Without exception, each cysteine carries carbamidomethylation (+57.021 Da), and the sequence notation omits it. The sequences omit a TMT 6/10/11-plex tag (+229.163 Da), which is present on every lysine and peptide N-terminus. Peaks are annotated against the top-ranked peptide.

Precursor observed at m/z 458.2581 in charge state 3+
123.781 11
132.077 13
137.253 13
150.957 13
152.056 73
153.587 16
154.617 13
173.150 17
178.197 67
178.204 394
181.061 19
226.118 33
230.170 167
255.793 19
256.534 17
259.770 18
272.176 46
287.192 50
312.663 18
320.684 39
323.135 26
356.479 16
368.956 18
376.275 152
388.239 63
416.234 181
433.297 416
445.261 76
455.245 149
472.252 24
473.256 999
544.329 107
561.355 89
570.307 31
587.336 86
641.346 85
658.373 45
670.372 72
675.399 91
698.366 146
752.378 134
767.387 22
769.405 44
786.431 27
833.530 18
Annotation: 376.275 = y1, 433.297 = y2, 561.355 = y3, 675.399 = y4, 287.192 = b1, 416.234 = b2, 473.256 = b3, 570.307 = b4, 698.366 = b5, 544.329 = y3-NH3, 658.373 = y4-NH3, 786.431 = y5-NH3, 455.245 = b3-H2O, 388.239 = a2, 445.261 = a3, 670.372 = a5, 226.118 = internal PQ, 230.170 = whole tag
Best hit: GEGPQNQGK
Probability: 99%
PTMs: only the fixed ones; Calculated monoisotopic mass: 1371.7512 Da; Precursor error: +0.9 ppm; Organism: Mus musculus; Residues whose order the peaks leave open: none

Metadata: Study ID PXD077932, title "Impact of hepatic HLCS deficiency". Sample source (organism): Mus musculus. The sample: run type: fraction series; material: liver; genotype: Hlcs floxed; time: 24 h fasted; tmt mix: eGFP-injected control and iCre-injected Hlcs liver knockout; fraction: 20. The sample was digested using trypsin. Note that the data were acquired on Orbitrap Fusion Lumos with HCD fragmentation.